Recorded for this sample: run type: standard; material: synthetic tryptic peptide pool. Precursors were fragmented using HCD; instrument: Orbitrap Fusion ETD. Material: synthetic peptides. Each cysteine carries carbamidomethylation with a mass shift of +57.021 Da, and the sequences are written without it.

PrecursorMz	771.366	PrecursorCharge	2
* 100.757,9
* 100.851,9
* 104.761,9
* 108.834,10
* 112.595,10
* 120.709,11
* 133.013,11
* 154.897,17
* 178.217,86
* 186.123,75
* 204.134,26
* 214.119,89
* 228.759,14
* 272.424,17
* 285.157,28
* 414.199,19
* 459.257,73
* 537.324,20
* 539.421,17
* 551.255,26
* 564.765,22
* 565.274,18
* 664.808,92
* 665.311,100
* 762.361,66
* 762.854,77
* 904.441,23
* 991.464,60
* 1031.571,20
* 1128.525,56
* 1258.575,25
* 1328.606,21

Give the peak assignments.
a2 186.123, y2 204.134, b2 214.119, b3 285.157, b4 414.199, y5 459.257, b5 551.255, y11(2+) 564.765, y11(2+) isotope 565.274, y13(2+) 664.808, y13(2+) isotope 665.311, parent-H2O(2+) 762.361, parent-NH3(2+) 762.854, y9 904.441, y10 991.464, y11 1128.525, y13 1328.606

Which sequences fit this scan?
NVAEHSNTTEGPTGK
Estimated probability: 0.99